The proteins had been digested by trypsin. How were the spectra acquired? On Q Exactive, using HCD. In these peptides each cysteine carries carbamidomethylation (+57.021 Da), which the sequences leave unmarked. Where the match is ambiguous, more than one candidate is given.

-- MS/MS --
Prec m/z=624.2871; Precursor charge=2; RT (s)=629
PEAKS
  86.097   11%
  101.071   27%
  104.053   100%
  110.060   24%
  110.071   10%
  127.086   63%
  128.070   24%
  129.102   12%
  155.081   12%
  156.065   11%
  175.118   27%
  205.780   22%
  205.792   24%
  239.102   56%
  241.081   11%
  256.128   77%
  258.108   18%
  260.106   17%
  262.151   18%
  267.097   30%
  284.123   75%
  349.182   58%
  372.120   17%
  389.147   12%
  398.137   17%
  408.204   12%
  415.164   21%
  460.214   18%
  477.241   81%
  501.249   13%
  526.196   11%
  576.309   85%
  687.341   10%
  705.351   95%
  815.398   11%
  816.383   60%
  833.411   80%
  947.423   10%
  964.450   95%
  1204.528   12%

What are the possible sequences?
[+26.0157]-QEMQEVQSSR 0.85

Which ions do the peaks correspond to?
101.071: Q immonium, 104.053: M immonium, 127.086: a1, 155.081: b1, 175.118: y1, 256.128: a2, 258.108: int QE, 260.106: int MQ, 262.151: y2, 267.097: b2-NH3, 284.123: b2, 349.182: y3, 389.147: int EMQ, 398.137: b3-NH3, 408.204: y7-H2O++, 415.164: b3, 460.214: y4-NH3, 477.241: y4, 526.196: b4-NH3, 576.309: y5, 687.341: y6-H2O, 705.351: y6, 815.398: y7-H2O, 816.383: y7-NH3, 833.411: y7, 947.423: y8-NH3, 964.450: y8

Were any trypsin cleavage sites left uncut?
No missed sites.

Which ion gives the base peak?
Ion: M immonium. m/z: 104.053. Corresponds to the immonium ion of methionine.